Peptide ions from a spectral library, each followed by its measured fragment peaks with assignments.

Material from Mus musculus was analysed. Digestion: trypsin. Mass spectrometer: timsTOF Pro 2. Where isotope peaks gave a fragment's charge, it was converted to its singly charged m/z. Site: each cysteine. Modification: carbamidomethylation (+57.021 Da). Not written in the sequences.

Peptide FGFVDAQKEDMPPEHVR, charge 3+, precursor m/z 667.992
230.116: 3
269.168: 5
284.166: 3
310.168: 5 "y(5)-H2O++"
337.126: 4
352.160: 6 "b(3)"
397.534: 3
406.209: 4
428.083: 5
433.221: 6 "y(7)++"
435.526: 4
438.724: 5 "b(8)-NH3++"
446.234: 6
450.171: 4
451.234: 4 "b(4)"
458.079: 7
495.720: 5
497.281: 13
520.262: 6
530.669: 5
551.267: 5
561.246: 8
566.264: 7 "b(5)"
567.220: 8
573.253: 5
579.194: 6
594.605: 7
595.618: 10
626.326: 6
628.267: 7
637.338: 19 "y(5)"
653.745: 7
661.354: 6
671.785: 7
676.294: 6
677.652: 7
679.296: 5
734.389: 43 "y(6)"
735.314: 4
744.368: 9
749.857: 6
756.368: 7
769.397: 5
777.874: 5
778.874: 10
807.360: 4
815.743: 4
827.867: 4
829.938: 4
853.409: 4
878.408: 4
881.434: 4
882.393: 6
888.873: 21
890.891: 9
899.419: 6 "y(15)++"
901.952: 18
910.921: 7
941.462: 9
945.422: 5
946.419: 5
970.383: 5
973.433: 3
991.478: 4
1018.506: 4
1054.560: 5
1056.255: 5
1109.499: 5 "y(9)"
1137.520: 17 "b(10)"
1200.914: 31
1238.599: 13
1268.554: 4 "b(11)"
1312.490: 7
1344.646: 5
1346.569: 11
1366.666: 6
1374.538: 5
1488.656: 6
1551.719: 36 "y(13)"
1616.721: 17
1650.786: 13 "y(14)"
1750.897: 5
1776.739: 13
1777.734: 23
1797.864: 10 "y(15)"
1800.864: 19
1801.867: 48
1828.842: 4
1854.865: 11 "y(16)"
1892.826: 3
1957.954: 6
1986.024: 5
2001.948: 100 "precursor"
2013.043: 20
2021.971: 9
2022.853: 21
2026.069: 6
2034.041: 6
2035.943: 14
2248.088: 3
Est. probability: 90%